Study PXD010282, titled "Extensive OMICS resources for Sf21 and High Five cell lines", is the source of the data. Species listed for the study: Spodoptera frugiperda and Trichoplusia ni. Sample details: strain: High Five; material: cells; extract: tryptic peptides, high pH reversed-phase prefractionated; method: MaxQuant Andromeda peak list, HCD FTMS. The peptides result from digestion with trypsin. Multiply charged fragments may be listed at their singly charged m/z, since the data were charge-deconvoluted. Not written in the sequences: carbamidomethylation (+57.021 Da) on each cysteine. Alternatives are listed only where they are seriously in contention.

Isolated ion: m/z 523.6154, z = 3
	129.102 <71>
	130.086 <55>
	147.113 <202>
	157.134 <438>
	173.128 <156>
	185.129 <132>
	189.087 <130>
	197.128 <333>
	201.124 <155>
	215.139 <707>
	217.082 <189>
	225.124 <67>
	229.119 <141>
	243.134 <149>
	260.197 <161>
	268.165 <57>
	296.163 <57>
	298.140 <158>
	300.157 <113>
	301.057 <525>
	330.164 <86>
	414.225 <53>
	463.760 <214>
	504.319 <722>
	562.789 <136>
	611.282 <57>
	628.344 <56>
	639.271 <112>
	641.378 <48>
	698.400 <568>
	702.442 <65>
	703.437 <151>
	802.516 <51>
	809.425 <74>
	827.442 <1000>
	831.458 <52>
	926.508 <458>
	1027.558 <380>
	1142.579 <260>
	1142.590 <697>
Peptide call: ELAIDTVEGHPFLK [confident]
PTMs: none | Elemental formula: C72H113N17O22 | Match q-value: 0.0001 | Source protein: Telomere-associated protein RIF1 (LOC113505627, A0A7E5WTS0) | Location: 1367-1380
Ion assignments: 129.102 is y1-18; 130.086 is y1-17; 147.113 is y1; 157.134 is internal LA-28; 173.128 is internal TV-28; 185.129 is internal LA; 189.087 is internal DT-28; 201.124 is internal TV; 215.139 is a2; 217.082 is internal DT; 225.124 is b2-18; 229.119 is internal ID; 243.134 is b2; 260.197 is y2; 296.163 is b3-18; 300.157 is internal AID; 330.164 is internal IDT; 414.225 is y7(2+); 463.760 is y8(2+); 504.319 is y4; 562.789 is y10-18(2+); 628.344 is y11(2+); 641.378 is y5; 698.400 is y6; 809.425 is y7-18; 827.442 is y7; 926.508 is y8; 1027.558 is y9; 1142.579 is y10